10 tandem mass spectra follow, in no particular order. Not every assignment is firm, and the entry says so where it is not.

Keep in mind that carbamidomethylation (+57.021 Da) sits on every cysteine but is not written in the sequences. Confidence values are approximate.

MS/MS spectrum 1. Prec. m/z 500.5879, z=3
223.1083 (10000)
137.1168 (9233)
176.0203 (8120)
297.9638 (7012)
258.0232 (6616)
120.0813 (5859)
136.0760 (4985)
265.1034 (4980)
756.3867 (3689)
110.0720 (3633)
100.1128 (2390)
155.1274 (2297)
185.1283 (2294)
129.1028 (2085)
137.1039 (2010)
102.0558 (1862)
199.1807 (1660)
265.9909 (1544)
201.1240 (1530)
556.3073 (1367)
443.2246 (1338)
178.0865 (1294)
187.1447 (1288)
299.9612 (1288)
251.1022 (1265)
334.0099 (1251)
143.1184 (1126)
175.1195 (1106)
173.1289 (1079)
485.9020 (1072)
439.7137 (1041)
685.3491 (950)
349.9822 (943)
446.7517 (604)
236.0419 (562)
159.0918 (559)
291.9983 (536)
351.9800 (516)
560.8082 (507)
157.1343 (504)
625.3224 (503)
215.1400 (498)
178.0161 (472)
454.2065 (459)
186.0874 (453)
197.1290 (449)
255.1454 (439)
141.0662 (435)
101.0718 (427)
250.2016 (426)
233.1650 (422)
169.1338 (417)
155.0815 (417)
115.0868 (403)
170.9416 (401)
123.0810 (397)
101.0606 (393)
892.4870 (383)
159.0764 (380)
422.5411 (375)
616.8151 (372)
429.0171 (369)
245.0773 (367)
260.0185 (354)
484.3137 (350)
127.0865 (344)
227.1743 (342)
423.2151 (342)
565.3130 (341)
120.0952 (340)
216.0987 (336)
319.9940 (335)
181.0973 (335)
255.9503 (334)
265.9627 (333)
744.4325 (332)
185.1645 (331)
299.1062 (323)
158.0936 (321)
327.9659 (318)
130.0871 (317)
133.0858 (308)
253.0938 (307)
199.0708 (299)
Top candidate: SYEDLK(+8)AELGNSR(+10), 0.90
Modifications: a heavy SILAC label on K6 and a heavy SILAC label on R13 | Protein: Villin-1 (VIL1, P09327)
Peak assignments: 185.1283 -> y1 | 443.2246 -> y4 | 556.3073 -> y5 | 685.3491 -> y6 | 756.3867 -> y7 | 892.4870 -> y8 | 446.7517 -> y8++ | 560.8082 -> y10++ | 625.3224 -> y11++ | 251.1022 -> b2 | 616.8151 -> y11-NH3++ | 223.1083 -> a2 | 102.0558 -> E immonium | 136.0760 -> Y immonium

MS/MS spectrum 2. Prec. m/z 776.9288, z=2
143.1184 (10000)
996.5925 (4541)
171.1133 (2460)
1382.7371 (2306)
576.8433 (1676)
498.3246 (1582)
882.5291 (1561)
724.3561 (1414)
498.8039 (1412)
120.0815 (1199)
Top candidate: AVDDGVNTFK(+8)VLTR(+10), 0.85
Modifications: a heavy SILAC label on K10 and a heavy SILAC label on R14 | Protein: T-complex protein 1 subunit theta (CCT8, P50990)
Peak assignments: 498.3246 -> y4 | 996.5925 -> y8 | 498.8039 -> y8++ | 576.8433 -> y10++ | 1382.7371 -> y12 | 171.1133 -> b2 | 143.1184 -> a2 | 120.0815 -> F immonium

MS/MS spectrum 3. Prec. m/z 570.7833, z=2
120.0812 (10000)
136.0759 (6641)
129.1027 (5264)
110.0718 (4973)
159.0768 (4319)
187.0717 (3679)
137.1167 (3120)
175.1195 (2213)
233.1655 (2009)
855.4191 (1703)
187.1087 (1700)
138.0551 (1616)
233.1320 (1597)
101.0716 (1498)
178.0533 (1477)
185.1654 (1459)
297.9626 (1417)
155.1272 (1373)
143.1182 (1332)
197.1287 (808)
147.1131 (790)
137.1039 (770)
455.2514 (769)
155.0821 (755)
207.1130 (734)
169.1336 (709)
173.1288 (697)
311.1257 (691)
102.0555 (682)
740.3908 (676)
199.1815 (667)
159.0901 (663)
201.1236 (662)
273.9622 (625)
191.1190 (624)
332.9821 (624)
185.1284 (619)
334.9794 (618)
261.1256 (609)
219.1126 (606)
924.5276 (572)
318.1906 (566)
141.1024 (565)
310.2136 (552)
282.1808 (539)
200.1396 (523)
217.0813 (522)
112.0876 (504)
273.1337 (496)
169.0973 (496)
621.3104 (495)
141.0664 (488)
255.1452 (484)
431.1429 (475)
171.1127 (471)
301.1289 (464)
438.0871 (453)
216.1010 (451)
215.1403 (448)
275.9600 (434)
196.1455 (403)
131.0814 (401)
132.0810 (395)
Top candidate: DAVDWVHYK(+8), 0.85
Modifications: a heavy SILAC label on K9 | Protein: Cytosolic purine 5'-nucleotidase (NT5C2, P49902)
Peak assignments: 155.1272 -> y1 | 318.1906 -> y2 | 455.2514 -> y3 | 740.3908 -> y5 | 855.4191 -> y6 | 187.0717 -> b2 | 137.1167 -> y1-H2O | 159.0768 -> a2 | 110.0718 -> H immonium | 136.0759 -> Y immonium | 159.0901 -> W immonium

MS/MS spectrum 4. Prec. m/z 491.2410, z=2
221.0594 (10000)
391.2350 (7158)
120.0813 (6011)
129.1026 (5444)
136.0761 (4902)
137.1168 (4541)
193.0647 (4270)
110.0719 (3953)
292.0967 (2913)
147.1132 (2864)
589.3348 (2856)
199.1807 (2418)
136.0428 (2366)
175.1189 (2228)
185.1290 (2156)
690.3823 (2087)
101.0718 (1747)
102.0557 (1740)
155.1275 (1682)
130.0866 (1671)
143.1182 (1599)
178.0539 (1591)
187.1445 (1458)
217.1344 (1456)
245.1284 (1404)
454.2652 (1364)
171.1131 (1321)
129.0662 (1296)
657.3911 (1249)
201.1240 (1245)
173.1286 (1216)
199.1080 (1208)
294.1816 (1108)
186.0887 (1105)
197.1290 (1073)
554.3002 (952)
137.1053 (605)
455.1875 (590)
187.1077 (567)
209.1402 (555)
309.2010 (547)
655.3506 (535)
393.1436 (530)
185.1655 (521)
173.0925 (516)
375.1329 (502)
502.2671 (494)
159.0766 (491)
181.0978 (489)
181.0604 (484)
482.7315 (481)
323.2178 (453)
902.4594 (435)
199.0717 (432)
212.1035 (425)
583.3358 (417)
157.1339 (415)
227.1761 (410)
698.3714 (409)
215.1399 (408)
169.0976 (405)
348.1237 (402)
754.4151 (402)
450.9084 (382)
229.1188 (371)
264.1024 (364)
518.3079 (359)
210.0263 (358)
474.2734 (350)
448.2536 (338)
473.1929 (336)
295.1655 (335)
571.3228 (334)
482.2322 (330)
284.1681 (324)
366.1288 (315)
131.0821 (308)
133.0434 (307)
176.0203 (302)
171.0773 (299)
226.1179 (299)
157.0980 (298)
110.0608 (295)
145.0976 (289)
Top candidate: M(diox)GATPTPFK, 0.85
Modifications: dioxidation on M1 | Protein: Tight junction protein 2 (TJP2, Q9UDY2)
Peak assignments: 147.1132 -> y1 | 294.1816 -> y2 | 391.2350 -> y3 | 589.3348 -> y5 | 690.3823 -> y6 | 221.0594 -> b2 | 292.0967 -> b3 | 393.1436 -> b4 | 129.1026 -> y1-H2O | 130.0866 -> y1-NH3 | 474.2734 -> y4-H2O | 571.3228 -> y5-H2O | 375.1329 -> b4-H2O | 136.0428 -> a1 | 193.0647 -> a2 | 264.1024 -> a3 | 482.2322 -> precursor-H2O++ | 482.7315 -> precursor-NH3++ | 101.0718 -> int(GA-CO) | 129.0662 -> int(GA) | 145.0976 -> int(AT-CO) | 171.1131 -> int(TP-CO) | 173.0925 -> int(AT) | 181.0978 -> int(TP-H2O) | 199.1080 -> int(TP) | 217.1344 -> int(PF-CO) | 245.1284 -> int(PF) | 120.0813 -> F immonium

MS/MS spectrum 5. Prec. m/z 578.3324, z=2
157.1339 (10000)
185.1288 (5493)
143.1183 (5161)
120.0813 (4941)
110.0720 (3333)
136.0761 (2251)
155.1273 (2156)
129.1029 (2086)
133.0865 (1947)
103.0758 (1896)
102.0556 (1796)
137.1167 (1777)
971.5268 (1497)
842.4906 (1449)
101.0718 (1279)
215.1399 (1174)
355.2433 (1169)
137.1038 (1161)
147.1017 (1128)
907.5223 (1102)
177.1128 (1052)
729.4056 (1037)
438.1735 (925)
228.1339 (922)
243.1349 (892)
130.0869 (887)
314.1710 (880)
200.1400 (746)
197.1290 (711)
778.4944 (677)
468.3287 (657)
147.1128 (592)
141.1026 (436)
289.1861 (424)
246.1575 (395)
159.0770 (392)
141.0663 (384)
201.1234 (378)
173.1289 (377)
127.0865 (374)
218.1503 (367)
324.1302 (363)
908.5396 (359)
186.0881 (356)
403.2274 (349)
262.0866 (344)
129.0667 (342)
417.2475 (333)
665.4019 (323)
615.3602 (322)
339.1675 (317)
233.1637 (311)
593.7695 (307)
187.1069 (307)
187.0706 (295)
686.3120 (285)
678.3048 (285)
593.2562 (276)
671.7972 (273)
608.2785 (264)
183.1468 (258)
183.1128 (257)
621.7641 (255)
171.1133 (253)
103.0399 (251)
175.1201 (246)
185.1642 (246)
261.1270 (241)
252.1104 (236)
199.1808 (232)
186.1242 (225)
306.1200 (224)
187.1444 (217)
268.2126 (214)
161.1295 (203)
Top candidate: ALELNM(ox)LSLK(+8), 0.99
Modifications: oxidation on M6 and a heavy SILAC label on K10 | Protein: Phosphoserine aminotransferase (PSAT1, Q9Y617)
Peak assignments: 155.1273 -> y1 | 268.2126 -> y2 | 355.2433 -> y3 | 468.3287 -> y4 | 615.3602 -> y5 | 729.4056 -> y6 | 842.4906 -> y7 | 971.5268 -> y8 | 185.1288 -> b2 | 314.1710 -> b3 | 137.1167 -> y1-H2O | 778.4944 -> y7-CH4SO | 157.1339 -> a2 | 102.0556 -> E immonium

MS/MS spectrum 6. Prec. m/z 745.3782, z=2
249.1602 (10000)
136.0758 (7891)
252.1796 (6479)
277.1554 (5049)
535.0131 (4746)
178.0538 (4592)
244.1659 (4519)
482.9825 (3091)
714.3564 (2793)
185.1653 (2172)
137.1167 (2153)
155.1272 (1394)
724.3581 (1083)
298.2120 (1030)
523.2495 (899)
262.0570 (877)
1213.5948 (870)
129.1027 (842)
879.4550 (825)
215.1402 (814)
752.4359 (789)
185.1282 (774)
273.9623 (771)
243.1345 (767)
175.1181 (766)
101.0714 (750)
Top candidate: YLEANM(ox)TQSALPK(+8), 0.75
Peak assignments: 155.1272 -> y1 | 252.1796 -> y2 | 752.4359 -> y7 | 1213.5948 -> y11 | 277.1554 -> b2 | 137.1167 -> y1-H2O | 249.1602 -> a2 | 185.1282 -> int(AL) | 215.1402 -> int(LE-CO) | 243.1345 -> int(LE) | 101.0714 -> Q immonium | 136.0758 -> Y immonium

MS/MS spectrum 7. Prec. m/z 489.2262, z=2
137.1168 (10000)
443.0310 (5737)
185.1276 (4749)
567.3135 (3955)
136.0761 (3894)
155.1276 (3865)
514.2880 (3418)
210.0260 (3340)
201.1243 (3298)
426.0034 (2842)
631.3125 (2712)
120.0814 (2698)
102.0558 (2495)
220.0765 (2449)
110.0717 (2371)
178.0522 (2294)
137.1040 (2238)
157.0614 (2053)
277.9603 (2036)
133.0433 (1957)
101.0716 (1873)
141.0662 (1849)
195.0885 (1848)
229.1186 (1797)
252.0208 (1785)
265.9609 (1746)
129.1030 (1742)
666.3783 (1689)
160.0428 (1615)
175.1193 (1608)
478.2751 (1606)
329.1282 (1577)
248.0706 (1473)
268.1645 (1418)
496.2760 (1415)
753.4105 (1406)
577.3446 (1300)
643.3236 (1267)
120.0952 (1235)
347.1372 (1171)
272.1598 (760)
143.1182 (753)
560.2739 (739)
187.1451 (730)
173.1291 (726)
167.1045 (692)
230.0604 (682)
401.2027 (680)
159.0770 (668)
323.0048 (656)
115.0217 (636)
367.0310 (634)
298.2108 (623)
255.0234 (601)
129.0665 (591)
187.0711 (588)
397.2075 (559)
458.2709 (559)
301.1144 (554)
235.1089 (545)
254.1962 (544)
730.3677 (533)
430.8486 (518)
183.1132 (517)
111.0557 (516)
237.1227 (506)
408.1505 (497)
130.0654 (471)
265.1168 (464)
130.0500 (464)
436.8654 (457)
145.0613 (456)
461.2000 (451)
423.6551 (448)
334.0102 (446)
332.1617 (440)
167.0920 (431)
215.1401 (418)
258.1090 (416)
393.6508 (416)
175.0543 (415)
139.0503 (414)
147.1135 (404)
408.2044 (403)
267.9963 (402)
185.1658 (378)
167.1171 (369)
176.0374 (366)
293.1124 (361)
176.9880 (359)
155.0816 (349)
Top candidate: CSVAVEM(ox)R(+10), 0.85
Modifications: oxidation on M7 and a heavy SILAC label on R8 | Protein: Kinesin-like protein KIF23 (KIF23, Q02241)
Peak assignments: 185.1276 -> y1 | 332.1617 -> y2 | 461.2000 -> y3 | 560.2739 -> y4 | 631.3125 -> y5 | 730.3677 -> y6 | 248.0706 -> b2 | 347.1372 -> b3 | 167.1171 -> y1-H2O | 268.1645 -> y2-CH4SO | 397.2075 -> y3-CH4SO | 496.2760 -> y4-CH4SO | 567.3135 -> y5-CH4SO | 666.3783 -> y6-CH4SO | 753.4105 -> y7-CH4SO | 230.0604 -> b2-H2O | 329.1282 -> b3-H2O | 133.0433 -> a1 | 220.0765 -> a2 | 102.0558 -> E immonium

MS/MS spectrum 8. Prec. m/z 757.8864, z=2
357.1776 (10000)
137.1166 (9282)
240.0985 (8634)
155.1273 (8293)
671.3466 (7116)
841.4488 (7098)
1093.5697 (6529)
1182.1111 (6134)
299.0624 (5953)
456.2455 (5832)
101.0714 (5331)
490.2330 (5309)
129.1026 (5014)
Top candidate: ADIGVAM(ox)GIAGSDVSK(+8), 0.90
Modifications: oxidation on M7 and a heavy SILAC label on K16
Peak assignments: 155.1273 -> y1 | 671.3466 -> y7 | 841.4488 -> y9 | 357.1776 -> b4 | 456.2455 -> b5 | 137.1166 -> y1-H2O

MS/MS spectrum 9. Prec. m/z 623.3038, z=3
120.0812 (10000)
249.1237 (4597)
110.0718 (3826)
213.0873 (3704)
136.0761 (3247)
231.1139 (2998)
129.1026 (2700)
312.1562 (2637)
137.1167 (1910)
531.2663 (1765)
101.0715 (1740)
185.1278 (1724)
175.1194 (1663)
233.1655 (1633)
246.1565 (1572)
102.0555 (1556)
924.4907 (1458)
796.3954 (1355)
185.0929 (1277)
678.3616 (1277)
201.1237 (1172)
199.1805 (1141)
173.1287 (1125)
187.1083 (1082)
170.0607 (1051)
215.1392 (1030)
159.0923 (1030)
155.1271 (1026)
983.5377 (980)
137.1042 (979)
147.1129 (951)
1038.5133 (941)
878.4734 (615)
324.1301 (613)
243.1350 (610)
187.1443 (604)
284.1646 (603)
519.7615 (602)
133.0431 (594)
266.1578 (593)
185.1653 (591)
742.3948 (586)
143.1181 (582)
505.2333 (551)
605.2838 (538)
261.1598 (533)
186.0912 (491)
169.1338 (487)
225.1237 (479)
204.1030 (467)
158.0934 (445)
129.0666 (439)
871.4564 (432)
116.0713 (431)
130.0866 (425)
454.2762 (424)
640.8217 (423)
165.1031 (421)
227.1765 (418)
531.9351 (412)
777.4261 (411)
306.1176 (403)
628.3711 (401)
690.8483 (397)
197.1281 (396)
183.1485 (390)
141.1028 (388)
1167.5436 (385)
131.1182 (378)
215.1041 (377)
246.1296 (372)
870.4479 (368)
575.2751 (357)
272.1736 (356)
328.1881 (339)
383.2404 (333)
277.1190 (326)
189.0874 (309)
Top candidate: EFPDVLECTVSHAVEK(+8), 0.98
Modifications: a heavy SILAC label on K16 | Protein: Glutamate--cysteine ligase regulatory subunit (GCLM, P48507)
Peak assignments: 155.1271 -> y1 | 284.1646 -> y2 | 383.2404 -> y3 | 454.2762 -> y4 | 678.3616 -> y6 | 777.4261 -> y7 | 878.4734 -> y8 | 1038.5133 -> y9 | 519.7615 -> y9++ | 1167.5436 -> y10 | 640.8217 -> y11++ | 796.3954 -> y14++ | 531.2663 -> y14+++ | 277.1190 -> b2 | 137.1167 -> y1-H2O | 266.1578 -> y2-H2O | 575.2751 -> y10-H2O++ | 102.0555 -> a1 | 249.1237 -> a2 | 312.1562 -> int(PDV) | 328.1881 -> int(DVL) | 110.0718 -> H immonium | 120.0812 -> F immonium | 133.0431 -> C(cam) immonium

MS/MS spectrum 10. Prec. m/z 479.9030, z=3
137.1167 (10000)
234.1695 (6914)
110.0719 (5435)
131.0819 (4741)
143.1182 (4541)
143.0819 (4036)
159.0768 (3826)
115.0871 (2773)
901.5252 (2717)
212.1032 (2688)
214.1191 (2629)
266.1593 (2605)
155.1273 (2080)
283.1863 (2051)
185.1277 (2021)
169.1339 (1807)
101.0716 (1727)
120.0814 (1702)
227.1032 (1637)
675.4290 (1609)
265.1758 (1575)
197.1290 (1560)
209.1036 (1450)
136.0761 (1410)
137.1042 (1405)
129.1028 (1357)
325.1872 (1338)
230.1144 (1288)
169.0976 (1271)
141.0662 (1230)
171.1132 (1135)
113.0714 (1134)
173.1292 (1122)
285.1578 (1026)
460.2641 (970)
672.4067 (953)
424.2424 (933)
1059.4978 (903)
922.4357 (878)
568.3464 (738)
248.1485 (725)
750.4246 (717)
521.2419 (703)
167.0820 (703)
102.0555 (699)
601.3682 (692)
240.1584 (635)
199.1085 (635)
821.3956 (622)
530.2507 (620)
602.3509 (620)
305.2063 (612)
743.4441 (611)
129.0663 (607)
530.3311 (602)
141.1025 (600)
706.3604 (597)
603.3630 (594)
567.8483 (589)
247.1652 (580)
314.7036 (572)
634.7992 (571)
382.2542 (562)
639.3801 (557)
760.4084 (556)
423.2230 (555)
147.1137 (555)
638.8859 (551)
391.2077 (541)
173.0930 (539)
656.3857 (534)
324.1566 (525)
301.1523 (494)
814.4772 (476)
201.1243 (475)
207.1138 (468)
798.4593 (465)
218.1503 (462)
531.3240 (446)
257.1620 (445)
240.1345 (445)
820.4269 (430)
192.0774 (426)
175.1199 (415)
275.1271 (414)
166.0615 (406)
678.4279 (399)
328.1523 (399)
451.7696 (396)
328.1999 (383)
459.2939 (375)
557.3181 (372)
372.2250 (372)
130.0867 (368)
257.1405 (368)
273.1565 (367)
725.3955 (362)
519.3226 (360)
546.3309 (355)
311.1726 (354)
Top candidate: AVAHHTDCTFIR(+10), 0.80
Peak assignments: 185.1277 -> y1 | 546.3309 -> y4 | 706.3604 -> y5 | 821.3956 -> y6 | 922.4357 -> y7 | 1059.4978 -> y8 | 530.2507 -> y8++ | 171.1132 -> b2 | 521.2419 -> y8-H2O++ | 143.1182 -> a2 | 110.0719 -> H immonium | 120.0814 -> F immonium

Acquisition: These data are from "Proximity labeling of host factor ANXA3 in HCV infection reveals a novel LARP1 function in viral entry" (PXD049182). Conditions of this sample: organism: Homo sapiens; hepatitis C virus; strain: Huh7.5; material: cell lysate streptavidin pull-down; extract: biotinylated proteins, streptavidin enrichment, in-gel trypsin digest. Digest: trypsin. These are HCD spectra acquired on Q Exactive.